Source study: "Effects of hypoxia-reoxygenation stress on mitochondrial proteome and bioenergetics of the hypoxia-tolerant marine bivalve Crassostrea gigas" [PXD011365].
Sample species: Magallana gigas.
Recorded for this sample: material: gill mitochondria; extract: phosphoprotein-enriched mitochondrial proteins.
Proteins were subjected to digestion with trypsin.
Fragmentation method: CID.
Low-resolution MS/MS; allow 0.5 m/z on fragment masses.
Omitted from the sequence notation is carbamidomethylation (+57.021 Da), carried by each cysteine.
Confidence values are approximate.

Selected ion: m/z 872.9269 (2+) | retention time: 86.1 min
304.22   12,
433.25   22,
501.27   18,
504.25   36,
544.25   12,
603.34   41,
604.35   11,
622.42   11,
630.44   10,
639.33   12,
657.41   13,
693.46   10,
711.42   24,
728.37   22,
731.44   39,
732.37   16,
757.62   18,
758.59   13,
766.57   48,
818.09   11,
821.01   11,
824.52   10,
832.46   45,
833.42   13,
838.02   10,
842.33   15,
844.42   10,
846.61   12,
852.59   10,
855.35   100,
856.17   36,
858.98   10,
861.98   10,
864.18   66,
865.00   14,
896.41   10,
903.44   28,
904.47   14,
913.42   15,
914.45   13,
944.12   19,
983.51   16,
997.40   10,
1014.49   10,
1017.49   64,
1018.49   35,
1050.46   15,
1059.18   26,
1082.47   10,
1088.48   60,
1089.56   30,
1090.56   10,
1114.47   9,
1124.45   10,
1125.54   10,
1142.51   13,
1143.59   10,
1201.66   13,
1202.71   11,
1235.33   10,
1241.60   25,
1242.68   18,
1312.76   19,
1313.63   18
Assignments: y2 +ER at 304.22, y3 +E at 433.25, y4 +A at 504.25, y5 +V at 603.34, y6 +Q at 731.44, y7 +T at 832.46, y8 +A at 903.44, y9 +N at 1017.49, y10 +A at 1088.48, y11 +L at 1201.66, y14^2+ +QDS at 766.57, b5 at 544.25, b6 +L at 657.41, b7 +A at 728.37, b8 +N at 842.33, b9 +A at 913.42, b10 +T at 1014.49, b11 +Q at 1142.51, b12 +V at 1241.60, b13 +A at 1312.76, b6-18 at 639.33, b7-17 at 711.42, b9-17 at 896.41, b10-17 at 997.40, b11-18 at 1124.45, b11-17 at 1125.54, parent-18^2+ at 864.18, y5 M+1 at 604.35, y6 M+1 at 732.37, y7 M+1 at 833.42, y8 M+1 at 904.47, y9 M+1 at 1018.49, y10 M+1 at 1089.56, b11 M+1 at 1143.59, y11 M+1 at 1202.71, b12 M+1 at 1242.68, b13 M+1 at 1313.63
Candidates:
1. NVQDSLANATQVAEER [99%]
Modifications: none
Monoisotopic mass: 1743.8388 Da
Explained intensity: 66%
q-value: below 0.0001
Observed mass: 1743.839 Da
Stretches of unproven order: N1-V2, Q3-S5, E15-R16